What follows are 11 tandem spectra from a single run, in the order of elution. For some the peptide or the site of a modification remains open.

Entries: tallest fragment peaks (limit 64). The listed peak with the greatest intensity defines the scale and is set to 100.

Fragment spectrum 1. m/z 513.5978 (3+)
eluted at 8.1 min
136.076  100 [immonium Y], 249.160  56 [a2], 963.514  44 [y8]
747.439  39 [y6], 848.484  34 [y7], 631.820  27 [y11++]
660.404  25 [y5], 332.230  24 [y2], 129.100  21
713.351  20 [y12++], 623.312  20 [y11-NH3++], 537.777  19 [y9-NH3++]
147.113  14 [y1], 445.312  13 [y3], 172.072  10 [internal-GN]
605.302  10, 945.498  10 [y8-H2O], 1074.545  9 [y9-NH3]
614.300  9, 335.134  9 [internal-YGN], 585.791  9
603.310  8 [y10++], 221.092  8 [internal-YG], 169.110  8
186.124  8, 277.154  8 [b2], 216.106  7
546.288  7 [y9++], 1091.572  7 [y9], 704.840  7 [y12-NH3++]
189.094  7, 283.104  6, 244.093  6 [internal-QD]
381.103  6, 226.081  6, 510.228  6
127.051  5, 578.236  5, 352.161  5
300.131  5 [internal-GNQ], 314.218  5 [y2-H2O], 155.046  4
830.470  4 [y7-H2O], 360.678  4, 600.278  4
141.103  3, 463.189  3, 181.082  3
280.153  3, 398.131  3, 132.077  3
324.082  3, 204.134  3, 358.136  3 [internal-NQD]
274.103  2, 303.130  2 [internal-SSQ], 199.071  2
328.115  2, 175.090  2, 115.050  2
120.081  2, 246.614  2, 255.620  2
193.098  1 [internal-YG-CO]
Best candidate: IYGNQDTSSQLK(+57.02)K
How sure: fair

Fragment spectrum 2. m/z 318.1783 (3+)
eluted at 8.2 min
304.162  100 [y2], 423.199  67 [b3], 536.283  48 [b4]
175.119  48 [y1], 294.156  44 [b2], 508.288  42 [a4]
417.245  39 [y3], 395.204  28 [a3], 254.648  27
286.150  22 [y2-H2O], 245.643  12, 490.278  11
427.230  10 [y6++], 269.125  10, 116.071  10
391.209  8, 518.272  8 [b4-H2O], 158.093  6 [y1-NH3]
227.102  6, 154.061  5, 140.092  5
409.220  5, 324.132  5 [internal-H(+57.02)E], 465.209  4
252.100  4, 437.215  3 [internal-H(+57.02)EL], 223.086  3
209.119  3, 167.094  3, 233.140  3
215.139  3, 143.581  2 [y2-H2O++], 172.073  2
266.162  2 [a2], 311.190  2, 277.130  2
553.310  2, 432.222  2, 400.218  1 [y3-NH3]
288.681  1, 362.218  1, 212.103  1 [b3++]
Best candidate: VH(+57.02)ELIER
How sure: fair

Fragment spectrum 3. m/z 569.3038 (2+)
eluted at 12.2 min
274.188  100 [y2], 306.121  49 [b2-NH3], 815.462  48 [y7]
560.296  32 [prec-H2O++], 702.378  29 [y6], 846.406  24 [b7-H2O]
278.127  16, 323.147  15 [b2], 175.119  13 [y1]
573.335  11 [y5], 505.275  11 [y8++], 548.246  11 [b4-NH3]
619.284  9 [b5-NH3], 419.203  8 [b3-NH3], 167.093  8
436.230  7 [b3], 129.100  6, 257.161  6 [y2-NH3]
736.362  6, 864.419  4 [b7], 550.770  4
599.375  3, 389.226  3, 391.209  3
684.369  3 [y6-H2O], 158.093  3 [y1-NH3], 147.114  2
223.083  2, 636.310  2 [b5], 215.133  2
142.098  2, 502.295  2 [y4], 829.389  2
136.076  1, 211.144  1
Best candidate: QH(+57.02)IEAIDVR
How sure: fair

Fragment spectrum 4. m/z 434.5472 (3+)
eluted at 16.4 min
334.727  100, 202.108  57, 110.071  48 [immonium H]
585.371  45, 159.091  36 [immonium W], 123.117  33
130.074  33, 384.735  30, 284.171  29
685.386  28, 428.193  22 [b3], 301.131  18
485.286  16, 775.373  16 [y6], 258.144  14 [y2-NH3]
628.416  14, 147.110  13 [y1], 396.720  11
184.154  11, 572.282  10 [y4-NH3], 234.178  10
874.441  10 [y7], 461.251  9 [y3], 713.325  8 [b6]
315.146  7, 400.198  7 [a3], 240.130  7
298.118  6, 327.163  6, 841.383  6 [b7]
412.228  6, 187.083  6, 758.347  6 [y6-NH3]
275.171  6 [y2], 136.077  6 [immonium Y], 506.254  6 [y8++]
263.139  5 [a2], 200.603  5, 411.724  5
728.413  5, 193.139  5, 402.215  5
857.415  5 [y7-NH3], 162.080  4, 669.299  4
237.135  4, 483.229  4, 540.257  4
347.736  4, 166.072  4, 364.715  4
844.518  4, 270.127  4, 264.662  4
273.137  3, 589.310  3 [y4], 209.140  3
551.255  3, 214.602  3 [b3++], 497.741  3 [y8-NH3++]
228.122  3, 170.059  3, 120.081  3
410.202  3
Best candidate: (+26.02)-TYHVGEQWQK
How sure: good
Calculated monoisotopic mass: 1300.6200 Da
Share of listed intensity explained: 30%
Protein match: Fibronectin (FN1, P02751)

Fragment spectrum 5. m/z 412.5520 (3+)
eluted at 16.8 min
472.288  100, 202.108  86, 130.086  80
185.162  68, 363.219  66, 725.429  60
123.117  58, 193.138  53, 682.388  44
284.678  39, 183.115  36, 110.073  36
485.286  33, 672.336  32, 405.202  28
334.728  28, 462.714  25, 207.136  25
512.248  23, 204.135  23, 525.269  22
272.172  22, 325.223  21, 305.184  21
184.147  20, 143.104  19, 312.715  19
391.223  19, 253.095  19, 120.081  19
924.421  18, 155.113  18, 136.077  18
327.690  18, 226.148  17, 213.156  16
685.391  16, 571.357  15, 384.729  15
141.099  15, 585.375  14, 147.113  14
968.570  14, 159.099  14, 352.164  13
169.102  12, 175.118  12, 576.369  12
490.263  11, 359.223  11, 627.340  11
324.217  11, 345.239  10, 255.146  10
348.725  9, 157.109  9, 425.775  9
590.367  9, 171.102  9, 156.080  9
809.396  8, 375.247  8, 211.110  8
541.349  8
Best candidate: none found

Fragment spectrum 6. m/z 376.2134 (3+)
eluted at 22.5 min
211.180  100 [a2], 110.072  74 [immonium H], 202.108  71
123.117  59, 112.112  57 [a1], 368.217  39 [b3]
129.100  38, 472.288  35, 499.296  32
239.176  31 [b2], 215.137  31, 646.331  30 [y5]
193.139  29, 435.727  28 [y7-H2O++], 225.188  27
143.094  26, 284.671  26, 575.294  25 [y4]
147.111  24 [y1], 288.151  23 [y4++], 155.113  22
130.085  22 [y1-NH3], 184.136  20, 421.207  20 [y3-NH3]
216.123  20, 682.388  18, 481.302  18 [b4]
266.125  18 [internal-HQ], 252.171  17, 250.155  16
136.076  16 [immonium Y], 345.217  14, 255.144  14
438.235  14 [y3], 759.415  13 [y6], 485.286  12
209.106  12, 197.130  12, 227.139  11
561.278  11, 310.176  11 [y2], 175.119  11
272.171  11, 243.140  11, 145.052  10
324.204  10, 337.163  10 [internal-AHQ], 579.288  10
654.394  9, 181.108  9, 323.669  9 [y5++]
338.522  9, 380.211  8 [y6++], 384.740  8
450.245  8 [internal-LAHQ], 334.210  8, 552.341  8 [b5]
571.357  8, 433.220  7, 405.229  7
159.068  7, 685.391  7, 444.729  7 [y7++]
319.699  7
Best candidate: (+26.02)-LVELAHQYK
How sure: good
Calculated monoisotopic mass: 1125.6182 Da
Share of listed intensity explained: 46%
Protein match: Apolipoprotein B-100 (APOB, P04114)

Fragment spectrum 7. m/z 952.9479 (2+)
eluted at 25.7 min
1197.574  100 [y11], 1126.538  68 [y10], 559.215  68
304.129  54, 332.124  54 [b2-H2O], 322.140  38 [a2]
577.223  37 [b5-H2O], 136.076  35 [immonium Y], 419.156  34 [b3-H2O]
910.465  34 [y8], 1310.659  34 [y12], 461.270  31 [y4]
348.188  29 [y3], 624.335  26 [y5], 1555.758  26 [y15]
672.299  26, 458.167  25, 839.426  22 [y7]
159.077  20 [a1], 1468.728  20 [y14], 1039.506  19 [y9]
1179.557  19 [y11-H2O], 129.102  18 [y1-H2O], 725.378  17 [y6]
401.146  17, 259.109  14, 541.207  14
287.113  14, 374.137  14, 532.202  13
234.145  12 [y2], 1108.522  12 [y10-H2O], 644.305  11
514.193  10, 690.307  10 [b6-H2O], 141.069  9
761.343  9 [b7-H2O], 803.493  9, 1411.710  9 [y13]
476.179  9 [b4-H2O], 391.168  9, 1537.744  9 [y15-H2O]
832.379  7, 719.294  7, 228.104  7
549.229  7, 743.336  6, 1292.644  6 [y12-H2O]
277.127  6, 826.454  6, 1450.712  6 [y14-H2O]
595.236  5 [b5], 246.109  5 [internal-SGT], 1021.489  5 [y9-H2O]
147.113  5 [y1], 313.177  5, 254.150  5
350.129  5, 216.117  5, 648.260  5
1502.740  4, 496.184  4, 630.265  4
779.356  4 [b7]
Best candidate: E(+57.02)YSGTIASEANTYLNSK
How sure: tentative
Close rivals: (+57.02)-EYSGTIASEANTYLNSK, speculative

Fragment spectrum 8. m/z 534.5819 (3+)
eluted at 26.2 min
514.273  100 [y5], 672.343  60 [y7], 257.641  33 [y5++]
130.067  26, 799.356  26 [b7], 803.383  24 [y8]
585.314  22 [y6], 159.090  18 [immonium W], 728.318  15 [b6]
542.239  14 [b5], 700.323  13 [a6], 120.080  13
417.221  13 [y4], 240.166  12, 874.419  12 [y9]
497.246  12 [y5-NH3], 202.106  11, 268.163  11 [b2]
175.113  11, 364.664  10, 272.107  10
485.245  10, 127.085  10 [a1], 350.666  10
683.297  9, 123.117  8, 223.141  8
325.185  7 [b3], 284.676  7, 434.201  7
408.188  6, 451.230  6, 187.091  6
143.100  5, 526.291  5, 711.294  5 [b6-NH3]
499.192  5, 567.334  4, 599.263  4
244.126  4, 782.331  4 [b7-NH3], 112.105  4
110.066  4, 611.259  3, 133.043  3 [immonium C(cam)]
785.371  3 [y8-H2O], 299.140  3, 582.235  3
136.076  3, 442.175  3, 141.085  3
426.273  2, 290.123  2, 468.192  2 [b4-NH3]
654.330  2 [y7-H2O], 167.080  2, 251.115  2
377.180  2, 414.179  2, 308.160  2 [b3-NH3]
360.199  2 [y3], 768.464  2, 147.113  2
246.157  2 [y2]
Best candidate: (+26.02)-QLGC(+57.02)GWAMSAPGNAR
How sure: good
Calculated monoisotopic mass: 1600.7239 Da
Share of listed intensity explained: 63%
Protein match: Scavenger receptor cysteine-rich domain-containing protein DMBT1 (DMBT1, Q9UGM3)

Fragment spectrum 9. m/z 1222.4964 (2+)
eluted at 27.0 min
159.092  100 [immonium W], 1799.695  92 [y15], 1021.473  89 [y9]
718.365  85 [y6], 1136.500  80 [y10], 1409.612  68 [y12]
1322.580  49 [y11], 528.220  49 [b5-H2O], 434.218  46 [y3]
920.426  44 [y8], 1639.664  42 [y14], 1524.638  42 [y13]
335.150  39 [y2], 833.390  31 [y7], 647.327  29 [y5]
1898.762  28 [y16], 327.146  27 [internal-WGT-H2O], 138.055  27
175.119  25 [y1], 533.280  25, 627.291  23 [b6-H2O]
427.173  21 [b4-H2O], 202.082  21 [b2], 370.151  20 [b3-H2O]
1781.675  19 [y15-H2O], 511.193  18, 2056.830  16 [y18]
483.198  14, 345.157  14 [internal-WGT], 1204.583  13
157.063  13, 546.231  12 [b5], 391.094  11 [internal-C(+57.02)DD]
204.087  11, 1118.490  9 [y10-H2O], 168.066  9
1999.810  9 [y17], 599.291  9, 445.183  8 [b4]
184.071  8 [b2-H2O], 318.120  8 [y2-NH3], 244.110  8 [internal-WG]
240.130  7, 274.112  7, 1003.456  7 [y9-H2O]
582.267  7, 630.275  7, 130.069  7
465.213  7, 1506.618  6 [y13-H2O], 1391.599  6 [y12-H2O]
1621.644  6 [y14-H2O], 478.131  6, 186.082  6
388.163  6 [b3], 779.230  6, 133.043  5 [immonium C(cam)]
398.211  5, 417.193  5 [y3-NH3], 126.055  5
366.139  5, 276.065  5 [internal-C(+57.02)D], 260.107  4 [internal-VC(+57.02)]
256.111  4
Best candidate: (+57.02)-GSWGTVC(+57.02)DDSWDTSDANVVC(+57.02)R
How sure: tentative

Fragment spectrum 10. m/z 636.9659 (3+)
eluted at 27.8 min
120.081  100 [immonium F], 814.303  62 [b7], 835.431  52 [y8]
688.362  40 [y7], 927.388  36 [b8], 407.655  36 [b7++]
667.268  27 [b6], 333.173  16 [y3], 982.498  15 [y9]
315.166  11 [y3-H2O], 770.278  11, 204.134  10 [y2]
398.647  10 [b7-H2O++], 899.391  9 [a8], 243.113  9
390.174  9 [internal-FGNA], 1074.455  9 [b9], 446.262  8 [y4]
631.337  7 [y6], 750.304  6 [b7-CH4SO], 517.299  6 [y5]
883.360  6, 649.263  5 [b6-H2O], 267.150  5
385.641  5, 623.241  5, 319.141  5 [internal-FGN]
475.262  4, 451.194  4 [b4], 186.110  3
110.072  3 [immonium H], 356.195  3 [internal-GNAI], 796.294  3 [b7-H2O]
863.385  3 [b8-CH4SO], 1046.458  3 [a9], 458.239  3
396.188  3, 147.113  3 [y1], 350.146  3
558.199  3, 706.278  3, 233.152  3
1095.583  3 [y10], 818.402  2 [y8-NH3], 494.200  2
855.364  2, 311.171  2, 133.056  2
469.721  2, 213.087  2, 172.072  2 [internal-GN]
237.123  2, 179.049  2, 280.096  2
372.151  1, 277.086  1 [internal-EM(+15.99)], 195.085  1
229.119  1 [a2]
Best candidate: (+26.02)-TEHGSEM(+15.99)LFFGNAIEGK
How sure: tentative

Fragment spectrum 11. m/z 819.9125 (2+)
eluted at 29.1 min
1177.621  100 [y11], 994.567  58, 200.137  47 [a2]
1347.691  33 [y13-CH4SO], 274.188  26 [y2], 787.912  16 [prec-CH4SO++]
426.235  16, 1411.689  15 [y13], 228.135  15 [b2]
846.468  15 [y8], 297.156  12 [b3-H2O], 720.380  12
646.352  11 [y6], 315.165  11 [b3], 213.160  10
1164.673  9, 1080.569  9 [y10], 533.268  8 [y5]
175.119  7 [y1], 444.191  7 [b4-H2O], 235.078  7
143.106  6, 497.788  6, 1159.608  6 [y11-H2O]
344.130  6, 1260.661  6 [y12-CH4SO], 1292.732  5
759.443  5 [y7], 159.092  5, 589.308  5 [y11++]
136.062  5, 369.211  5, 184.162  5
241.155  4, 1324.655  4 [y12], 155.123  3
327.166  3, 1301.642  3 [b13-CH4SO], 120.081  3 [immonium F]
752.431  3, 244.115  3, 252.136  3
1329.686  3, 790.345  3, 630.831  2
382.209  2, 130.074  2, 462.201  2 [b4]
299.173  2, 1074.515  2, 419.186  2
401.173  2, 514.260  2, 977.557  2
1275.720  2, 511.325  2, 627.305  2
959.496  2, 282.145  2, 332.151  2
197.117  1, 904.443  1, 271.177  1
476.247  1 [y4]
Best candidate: (+57.02)-AVSM(+15.99)PSFSILGSDVR
How sure: fair

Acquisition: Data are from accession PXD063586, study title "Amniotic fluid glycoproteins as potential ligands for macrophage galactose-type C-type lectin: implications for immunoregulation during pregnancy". The analysed material came from Homo sapiens. Recorded for this sample: material: amniotic fluid. Digestion protease: trypsin. The data come from Orbitrap Exploris 480.